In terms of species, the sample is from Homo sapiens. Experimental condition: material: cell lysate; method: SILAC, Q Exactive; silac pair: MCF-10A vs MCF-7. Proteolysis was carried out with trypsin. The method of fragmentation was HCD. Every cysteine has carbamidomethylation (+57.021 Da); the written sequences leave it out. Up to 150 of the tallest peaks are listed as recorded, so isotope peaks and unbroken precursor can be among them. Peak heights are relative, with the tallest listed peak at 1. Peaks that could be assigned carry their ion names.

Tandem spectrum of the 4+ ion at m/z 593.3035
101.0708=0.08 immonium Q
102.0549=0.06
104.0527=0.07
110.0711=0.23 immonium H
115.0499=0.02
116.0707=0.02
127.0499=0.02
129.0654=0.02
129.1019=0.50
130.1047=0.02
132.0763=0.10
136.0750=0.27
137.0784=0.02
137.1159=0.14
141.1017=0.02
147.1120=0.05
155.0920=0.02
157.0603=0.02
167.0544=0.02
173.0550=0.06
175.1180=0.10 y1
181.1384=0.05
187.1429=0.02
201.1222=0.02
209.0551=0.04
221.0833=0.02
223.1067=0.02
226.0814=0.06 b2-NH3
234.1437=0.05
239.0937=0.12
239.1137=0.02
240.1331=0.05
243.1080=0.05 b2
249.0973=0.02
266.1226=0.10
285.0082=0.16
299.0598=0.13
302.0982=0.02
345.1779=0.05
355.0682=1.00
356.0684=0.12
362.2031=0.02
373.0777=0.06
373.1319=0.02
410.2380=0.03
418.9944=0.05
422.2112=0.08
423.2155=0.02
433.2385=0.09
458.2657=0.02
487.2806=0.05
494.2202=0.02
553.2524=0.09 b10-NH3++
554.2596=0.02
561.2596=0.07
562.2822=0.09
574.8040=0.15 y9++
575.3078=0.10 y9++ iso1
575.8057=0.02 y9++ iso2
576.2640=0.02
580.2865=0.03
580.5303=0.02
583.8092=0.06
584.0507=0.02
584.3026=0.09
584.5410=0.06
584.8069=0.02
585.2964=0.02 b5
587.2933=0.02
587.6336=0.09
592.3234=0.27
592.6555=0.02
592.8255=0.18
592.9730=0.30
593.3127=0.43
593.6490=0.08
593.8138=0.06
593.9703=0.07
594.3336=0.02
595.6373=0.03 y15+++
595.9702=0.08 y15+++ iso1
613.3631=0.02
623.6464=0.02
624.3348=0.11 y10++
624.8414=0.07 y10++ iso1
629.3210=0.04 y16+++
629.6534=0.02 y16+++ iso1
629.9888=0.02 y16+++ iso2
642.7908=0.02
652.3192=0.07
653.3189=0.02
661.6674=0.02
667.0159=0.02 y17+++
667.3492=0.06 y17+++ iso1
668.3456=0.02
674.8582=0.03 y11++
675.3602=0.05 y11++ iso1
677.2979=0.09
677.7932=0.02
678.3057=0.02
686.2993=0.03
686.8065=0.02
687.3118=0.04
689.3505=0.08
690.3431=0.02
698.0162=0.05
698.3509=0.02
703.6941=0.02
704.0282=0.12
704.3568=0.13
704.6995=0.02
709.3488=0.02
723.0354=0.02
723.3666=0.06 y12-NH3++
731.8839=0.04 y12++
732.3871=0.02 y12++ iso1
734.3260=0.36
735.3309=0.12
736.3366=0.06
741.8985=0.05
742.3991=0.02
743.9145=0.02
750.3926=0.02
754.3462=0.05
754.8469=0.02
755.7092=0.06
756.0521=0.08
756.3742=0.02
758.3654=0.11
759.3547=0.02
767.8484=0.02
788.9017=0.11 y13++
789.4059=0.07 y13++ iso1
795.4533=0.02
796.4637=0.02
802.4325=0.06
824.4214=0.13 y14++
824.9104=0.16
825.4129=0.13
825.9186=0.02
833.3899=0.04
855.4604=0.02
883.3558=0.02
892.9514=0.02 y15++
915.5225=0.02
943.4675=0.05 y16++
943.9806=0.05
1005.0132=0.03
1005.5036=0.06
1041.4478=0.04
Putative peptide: NQQITHANNTVSNFKRFHGR at M+1
Confidence: 0.90
Other possibilities: nothing close
Mods: none
Chemical formula: C101H157N37O30
From protein: Heat shock protein 105 kDa (HSPH1, Q92598)
Protein's organism: Homo sapiens